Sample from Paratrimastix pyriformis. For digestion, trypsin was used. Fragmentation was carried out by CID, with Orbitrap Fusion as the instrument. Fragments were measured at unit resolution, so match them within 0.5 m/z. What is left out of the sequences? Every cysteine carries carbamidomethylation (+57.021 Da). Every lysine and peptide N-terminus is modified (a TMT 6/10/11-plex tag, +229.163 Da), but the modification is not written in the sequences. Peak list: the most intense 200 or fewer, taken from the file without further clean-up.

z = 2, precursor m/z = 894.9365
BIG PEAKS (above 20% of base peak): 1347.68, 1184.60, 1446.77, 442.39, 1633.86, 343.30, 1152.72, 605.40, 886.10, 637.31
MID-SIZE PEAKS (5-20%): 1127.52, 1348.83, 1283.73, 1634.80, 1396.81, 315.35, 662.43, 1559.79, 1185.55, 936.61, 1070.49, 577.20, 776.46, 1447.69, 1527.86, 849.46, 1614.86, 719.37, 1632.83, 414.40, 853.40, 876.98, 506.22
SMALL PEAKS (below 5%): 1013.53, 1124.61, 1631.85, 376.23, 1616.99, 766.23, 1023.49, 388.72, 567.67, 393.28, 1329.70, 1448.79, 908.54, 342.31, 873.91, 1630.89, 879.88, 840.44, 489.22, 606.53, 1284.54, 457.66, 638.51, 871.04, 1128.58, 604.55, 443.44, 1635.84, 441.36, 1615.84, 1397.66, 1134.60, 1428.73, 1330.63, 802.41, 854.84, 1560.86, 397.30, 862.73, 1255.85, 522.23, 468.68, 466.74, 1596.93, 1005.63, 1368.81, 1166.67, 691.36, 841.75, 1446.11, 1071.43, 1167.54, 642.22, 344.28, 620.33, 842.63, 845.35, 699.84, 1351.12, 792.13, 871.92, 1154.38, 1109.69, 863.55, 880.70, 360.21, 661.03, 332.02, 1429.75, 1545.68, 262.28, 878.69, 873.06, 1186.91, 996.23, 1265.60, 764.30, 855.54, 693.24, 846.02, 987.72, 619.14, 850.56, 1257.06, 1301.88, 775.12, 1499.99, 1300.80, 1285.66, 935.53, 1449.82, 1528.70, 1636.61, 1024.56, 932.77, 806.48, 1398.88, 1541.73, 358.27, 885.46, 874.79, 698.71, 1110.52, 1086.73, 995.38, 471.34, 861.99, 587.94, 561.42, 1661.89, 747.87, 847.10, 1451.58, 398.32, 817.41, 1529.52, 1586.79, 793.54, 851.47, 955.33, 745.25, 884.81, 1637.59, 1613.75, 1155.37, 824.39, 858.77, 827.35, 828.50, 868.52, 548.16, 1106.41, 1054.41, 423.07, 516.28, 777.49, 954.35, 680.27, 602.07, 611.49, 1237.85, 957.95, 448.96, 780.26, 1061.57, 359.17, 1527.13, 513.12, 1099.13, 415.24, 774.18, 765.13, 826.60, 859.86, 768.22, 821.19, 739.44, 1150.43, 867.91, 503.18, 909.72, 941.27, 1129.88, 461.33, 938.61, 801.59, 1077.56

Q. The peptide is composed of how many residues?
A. Its length is 14 residues.

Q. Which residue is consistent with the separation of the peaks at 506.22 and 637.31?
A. The gap is 131.09, which matches methionine (M), residue mass 131.04.

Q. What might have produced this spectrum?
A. LVYGGGCSEMLMSR 99%

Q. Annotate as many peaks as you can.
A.
315.35 a1
343.30 b1
376.23 y3-NH3
393.28 y3
414.40 a2
442.39 b2
443.44 b2 M+1
506.22 y4
605.40 b3
606.53 b3 M+1
637.31 y5
662.43 b4
719.37 b5
776.46 b6
777.49 b6 M+1
853.40 y7
886.10 precursor-H2O++
908.54 a7
936.61 b7
1013.53 y8
1023.49 b8
1024.56 b8 M+1
1070.49 y9
1071.43 y9 M+1
1124.61 a9
1127.52 y10
1128.58 y10 M+1
1134.60 b9-H2O
1152.72 b9
1184.60 y11
1185.55 y11 M+1
1283.73 b10
1284.54 b10 M+1
1329.70 y12-H2O
1347.68 y12
1348.83 y12 M+1
1396.81 b11
1397.66 b11 M+1
1428.73 y13-H2O
1429.75 y13-H2O M+1
1446.77 y13
1447.69 y13 M+1
1527.86 b12
1528.70 b12 M+1
1614.86 b13
1615.84 b13 M+1